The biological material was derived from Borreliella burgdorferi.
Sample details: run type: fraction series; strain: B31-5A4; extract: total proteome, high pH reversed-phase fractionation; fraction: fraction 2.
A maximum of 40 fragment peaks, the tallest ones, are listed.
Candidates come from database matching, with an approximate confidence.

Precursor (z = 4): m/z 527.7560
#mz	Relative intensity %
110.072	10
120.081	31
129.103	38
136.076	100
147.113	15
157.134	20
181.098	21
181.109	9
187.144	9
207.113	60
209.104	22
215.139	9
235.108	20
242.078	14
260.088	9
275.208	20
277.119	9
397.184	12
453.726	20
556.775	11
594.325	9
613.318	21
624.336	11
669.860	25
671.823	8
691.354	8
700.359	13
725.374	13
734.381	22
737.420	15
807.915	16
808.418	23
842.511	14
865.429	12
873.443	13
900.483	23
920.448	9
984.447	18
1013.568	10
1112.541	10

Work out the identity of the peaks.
{"y1 +K": 147.113, "y2 +K": 275.208, "y5 +GFD": 594.325, "y8 +NM(+15.99)E": 984.447, "y9 +K": 1112.541, "y9++": 556.775, "y10++ +L": 613.318, "y11++ +I": 669.860, "y12++ +E": 734.381, "y13++ +F": 807.915, "y14++ +D": 865.429, "b2 +AY": 235.108, "y1-H2O": 129.103, "y8-CH4SO": 920.448, "y12-H2O++": 725.374, "a2": 207.113, "int GSD-H2O": 242.078, "int GSD": 260.088, "int FE": 277.119, "Imm-F": 120.081, "Imm-Y": 136.076, "y13++ isotope": 808.418}

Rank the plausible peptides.
AYGSDFEILKNM(+15.99)EGFDKK
Est. probability: 0.99

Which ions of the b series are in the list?
b2.